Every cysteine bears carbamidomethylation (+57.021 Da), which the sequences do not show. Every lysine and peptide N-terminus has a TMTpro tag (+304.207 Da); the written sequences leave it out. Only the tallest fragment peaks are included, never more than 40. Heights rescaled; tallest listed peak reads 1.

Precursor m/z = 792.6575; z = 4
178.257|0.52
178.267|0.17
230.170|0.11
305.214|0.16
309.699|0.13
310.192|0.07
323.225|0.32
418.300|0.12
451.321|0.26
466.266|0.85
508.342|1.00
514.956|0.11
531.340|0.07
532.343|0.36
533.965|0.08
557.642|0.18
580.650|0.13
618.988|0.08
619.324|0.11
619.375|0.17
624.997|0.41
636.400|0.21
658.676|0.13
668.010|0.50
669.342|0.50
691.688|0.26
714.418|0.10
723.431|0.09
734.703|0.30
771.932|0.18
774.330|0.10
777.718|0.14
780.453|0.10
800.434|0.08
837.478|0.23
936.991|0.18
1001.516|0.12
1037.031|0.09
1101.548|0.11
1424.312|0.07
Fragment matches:
305.214	whole tag
310.192	y3-NH3^2
418.300	b1
451.321	y1
508.342	y2
514.956	b8^3
532.343	b2
533.965	b9^3
557.642	b10^3
619.375	y3-NH3
624.997	b12^3
636.400	y3
668.010	b13^3
691.688	b14^3
714.418	b7^2
723.431	y4
734.703	b15^3
771.932	b8^2
777.718	b16^3
780.453	y5
800.434	b9^2
837.478	y6
936.991	b12^2
1001.516	b13^2
1037.031	b14^2
1101.548	b15^2
What it could be:
- LNPHKDNDGASDEAEEGGSQGK [0.99]
Modifications: only the fixed ones
Precursor error: +1.9 ppm
Explained intensity: 63%
Bond coverage: 16 of 21
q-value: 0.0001
Protein match: Protein phosphatase 1B (Ppm1b, Q99NF7)
Neutral mass: 3166.601 Da

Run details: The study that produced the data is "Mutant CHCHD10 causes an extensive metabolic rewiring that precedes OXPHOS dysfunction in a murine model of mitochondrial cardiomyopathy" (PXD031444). Sample source (organism): Mus musculus. Conditions of this sample: material: heart. The digesting enzyme was trypsin. Fragmentation: HCD; instrument: Orbitrap Fusion Lumos.